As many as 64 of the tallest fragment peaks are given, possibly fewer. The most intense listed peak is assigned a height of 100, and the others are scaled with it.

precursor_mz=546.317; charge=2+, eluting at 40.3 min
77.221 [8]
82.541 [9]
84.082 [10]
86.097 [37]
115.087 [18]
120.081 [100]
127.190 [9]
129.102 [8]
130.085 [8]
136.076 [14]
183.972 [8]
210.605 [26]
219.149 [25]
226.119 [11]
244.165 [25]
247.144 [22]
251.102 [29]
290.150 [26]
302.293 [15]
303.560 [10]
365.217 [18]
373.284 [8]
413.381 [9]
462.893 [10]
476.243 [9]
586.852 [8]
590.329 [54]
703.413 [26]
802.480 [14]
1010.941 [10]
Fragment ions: imm K-NH3 (84.082), imm L/I (86.097), a2 (115.087), imm F (120.081), y1-H2O (129.102), y1-NH3 (130.085), FV-CO internal (219.149), PQ internal (226.119), FV internal (247.144), b3 (290.150), y3 (365.217), y5 (590.329), y6 (703.413), y7 (802.480)
ID: AAFVLPQFAK, good
Share of listed intensity explained: 64%; Bonds covered: 4 of 9; Protein match: PABS domain-containing protein (G6F51_005467, A0A9P7CBC6); Protein positions: 279-288; Protein's organism: Rhizopus oryzae; Precursor neutral mass: 1090.619 Da; Residues the ladder does not order: A1-F3, P6-Q7, F8-K10

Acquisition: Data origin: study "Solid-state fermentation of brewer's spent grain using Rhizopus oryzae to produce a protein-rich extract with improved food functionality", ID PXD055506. Organisms in this study: Hordeum vulgare and Rhizopus arrhizus. Experimental condition: treatment: solid-state fermentation with Rhizopus oryzae; material: brewer's spent grain. Proteolysis: trypsin. MS2 spectra: HCD, acquired on Q Exactive HF.